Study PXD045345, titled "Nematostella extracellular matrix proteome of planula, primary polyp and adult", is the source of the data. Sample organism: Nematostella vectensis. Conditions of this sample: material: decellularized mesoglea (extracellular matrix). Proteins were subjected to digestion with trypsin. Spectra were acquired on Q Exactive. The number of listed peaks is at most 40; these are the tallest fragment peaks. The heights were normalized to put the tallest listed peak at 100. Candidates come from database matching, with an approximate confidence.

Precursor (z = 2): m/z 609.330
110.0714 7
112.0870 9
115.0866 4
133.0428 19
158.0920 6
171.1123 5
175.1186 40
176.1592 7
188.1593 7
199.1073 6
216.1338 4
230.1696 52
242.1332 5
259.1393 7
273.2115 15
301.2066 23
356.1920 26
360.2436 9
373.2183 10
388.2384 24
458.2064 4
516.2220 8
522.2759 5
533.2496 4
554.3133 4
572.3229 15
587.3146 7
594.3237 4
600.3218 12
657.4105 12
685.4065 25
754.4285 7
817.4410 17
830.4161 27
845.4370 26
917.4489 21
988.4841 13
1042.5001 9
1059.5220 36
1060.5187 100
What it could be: {"[+229.1629]-ASPSLC[+57.0215]PTR": "99%"}
Modifications: a TMT 6/10/11-plex tag on the N-terminus and carbamidomethylation on C6
Elemental formula: C48[13C]4H89N14[15N]O16S
Bond coverage: 6 of 8
Protein match: Protein kinase domain-containing protein (NEMVEDRAFT_v1g226620, A7RXR0)
Location: 222-230
Observed mass: 1216.645 Da
Residues the ladder does not order: P3-S4, P7-T8
Peak identities:
110.0714 7 ?
112.0870 9 imm R-NH3
115.0866 4 ?
133.0428 19 imm C(cam)
158.0920 6 y(1)-NH3
171.1123 5 PT-CO internal
175.1186 40 y(1)
176.1592 7 ?
188.1593 7 ?
199.1073 6 PT internal
216.1338 4 ?
230.1696 52 tag ion
242.1332 5 ?
259.1393 7 y(2)-NH3
273.2115 15 a(1)
301.2066 23 b(1)
356.1920 26 y(3)-NH3
360.2436 9 a(2)
373.2183 10 y(3)
388.2384 24 b(2)
458.2064 4 PSLC[+57.0215] internal
516.2220 8 y(4)-NH3
522.2759 5 ?
533.2496 4 y(4)
554.3133 4 b(4)-H2O
572.3229 15 b(4)
587.3146 7 ?
594.3237 4 ?
600.3218 12 precursor-H2O++
657.4105 12 a(5)
685.4065 25 b(5)
754.4285 7 ?
817.4410 17 a(6)
830.4161 27 y(7)
845.4370 26 b(6)
917.4489 21 y(8)
988.4841 13 ?
1042.5001 9 ?
1059.5220 36 ?
1060.5187 100 ?